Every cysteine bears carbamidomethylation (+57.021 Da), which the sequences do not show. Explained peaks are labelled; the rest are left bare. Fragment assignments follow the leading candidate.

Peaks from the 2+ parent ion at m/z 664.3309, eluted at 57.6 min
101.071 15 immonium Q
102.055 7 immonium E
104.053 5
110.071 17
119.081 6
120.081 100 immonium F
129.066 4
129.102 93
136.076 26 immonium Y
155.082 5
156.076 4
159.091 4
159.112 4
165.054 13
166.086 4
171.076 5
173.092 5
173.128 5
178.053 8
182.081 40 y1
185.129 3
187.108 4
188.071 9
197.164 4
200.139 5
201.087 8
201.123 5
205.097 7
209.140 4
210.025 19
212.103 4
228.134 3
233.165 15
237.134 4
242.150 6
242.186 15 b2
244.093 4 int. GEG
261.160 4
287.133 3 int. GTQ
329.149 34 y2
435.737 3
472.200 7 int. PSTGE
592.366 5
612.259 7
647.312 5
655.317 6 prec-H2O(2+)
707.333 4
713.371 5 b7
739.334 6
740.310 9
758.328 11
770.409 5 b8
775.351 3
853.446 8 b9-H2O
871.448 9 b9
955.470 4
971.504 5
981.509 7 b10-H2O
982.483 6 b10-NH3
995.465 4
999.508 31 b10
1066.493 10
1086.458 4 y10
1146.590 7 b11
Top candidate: KLPSTGEGTQFY
How sure: 0.99
Mass error: +1.3 ppm | Explained intensity: 48% | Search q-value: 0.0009 | Protein match: Heme oxygenase 2 (HMOX2, P30519) | Residues: 176-187 | Taxon: Homo sapiens | Measured neutral mass: 1326.647 Da | Order not fixed by the main ion series: K1-L2, P3-E7

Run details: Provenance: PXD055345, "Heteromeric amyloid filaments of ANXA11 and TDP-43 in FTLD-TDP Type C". The sample material stems from Homo sapiens. Protein digestion was performed with chymotrypsin. Instrument used: Q Exactive Plus. Fragmentation used: HCD.